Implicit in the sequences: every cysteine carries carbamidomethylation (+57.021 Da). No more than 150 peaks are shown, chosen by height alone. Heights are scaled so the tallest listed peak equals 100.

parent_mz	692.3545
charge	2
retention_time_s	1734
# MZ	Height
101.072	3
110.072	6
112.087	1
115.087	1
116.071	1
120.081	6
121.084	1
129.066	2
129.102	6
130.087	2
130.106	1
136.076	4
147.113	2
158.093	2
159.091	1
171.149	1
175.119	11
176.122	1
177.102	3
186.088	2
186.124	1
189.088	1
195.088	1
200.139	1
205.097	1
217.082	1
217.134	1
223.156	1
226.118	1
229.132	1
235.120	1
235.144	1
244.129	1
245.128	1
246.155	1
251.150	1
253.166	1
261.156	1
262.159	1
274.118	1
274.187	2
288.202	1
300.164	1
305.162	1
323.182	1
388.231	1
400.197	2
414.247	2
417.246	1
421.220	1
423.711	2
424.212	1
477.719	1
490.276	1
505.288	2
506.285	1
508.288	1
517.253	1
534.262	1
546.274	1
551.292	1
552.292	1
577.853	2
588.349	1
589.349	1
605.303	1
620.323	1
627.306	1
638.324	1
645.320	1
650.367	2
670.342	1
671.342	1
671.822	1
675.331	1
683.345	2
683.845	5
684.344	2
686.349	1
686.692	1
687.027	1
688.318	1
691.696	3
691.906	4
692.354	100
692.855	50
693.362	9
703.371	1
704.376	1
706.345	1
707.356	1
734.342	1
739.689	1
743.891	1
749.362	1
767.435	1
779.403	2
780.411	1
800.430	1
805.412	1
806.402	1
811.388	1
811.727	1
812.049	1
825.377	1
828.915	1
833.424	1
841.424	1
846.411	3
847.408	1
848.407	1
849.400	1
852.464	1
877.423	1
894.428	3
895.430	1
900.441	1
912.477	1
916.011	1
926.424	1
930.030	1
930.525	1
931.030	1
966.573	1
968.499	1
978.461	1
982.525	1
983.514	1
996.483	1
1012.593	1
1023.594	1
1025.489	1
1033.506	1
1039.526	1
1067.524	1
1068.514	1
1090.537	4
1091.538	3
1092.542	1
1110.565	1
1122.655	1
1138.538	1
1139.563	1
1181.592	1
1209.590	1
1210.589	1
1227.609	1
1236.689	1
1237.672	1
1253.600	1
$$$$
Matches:
1. LGYRDEVYAAAR [99%]
Molecular formula: C61H94N18O19
Monoisotopic mass: 1382.6943 Da
Precursor mass error: +0.1 ppm
Share of listed intensity explained: 64%
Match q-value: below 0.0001
Protein: Endopeptidase IV (Protease IV, signal peptide peptidase) (sppA, Q0RCG7)
Measured neutral mass: 1382.694 Da
Residues the ladder does not order: L1-R4
Fragment matches:
y1: 175.119
y2: 246.155
y4: 388.231
y5: 551.292
y6: 650.367
y7: 779.403
y8: 894.428
b4: 490.276
b5: 605.303
b6: 734.342
b7: 833.424
b8: 996.483
b9: 1067.524
b9^2+: 534.262
b10: 1138.538
b11: 1209.590
y1-NH3: 158.093
y2-NH3: 229.132
y3-NH3: 300.164
y9-NH3: 1033.506
y9-NH3^2+: 517.253
y11-NH3: 1253.600
y11-NH3^2+: 627.306
b8-H2O: 978.461
a9: 1039.526
a10: 1110.565
a11: 1181.592
p-H2O^2+: 683.345
p-NH3^2+: 683.845
p^2+: 692.354
imm(R-NH3): 112.087
imm(Y): 136.076
y1 isotope: 176.122
y5 isotope: 552.292
p-NH3^2+ isotope: 684.344
p^2+ isotope: 692.855
p^2+ 2nd isotope: 693.362
y7 isotope: 780.411
y8 isotope: 895.430
b11 isotope: 1210.589

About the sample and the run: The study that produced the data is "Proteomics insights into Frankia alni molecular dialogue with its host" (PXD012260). Species sampled: Frankia alni ACN14a. The peptides result from digestion with trypsin. MS instrument: Q Exactive.